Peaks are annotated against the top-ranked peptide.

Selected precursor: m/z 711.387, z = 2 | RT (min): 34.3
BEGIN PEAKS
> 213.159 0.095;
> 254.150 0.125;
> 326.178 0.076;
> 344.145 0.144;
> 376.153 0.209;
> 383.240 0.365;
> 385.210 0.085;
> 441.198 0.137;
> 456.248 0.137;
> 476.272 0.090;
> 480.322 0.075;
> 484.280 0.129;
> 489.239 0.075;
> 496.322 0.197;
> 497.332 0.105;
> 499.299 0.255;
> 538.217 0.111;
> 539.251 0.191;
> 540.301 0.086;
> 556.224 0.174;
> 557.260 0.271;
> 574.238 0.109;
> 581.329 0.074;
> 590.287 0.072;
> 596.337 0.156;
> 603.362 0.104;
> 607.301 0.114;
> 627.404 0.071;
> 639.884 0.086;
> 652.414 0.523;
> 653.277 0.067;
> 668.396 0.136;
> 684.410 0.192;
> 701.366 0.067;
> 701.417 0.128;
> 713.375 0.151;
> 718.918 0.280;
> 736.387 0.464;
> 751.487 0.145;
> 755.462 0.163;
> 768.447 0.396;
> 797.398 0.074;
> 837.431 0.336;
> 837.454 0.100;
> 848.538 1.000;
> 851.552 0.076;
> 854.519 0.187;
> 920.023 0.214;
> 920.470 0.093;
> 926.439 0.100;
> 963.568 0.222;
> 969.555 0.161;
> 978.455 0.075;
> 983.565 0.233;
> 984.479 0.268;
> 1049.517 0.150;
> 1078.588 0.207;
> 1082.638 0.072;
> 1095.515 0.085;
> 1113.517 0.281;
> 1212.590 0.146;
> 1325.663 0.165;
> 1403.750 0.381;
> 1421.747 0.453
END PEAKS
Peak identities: {"y3": 383.240, "y4": 496.322, "y6": 652.414, "y7": 751.487, "y8": 848.538, "y9": 963.568, "y10": 1078.588, "y11 2+": 596.337, "b5": 574.238, "b9": 926.439, "b4-H2O": 441.198, "b5-H2O": 556.224, "b6-H2O": 653.277, "PVG internal": 254.150, "LDD internal": 344.145, "PVGVIH internal": 603.362}
Proposed sequence: ETLDDPVGVIHVK (prob. 99%)
Explained intensity: 32%; Backbone bonds with an ion: 8 of 12; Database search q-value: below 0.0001; Protein match: Magnesium and cobalt efflux protein CorC (corC, A0A0H3C4D4); Residues: 105-117; Protein's organism: Caulobacter vibrioides

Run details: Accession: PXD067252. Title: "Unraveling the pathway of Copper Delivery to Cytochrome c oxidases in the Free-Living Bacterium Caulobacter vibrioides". Organism(s): Caulobacter vibrioides NA1000. Sample conditions: strain: NA1000; material: whole cells. The digest was prepared with trypsin. Instrument of acquisition: timsTOF Pro.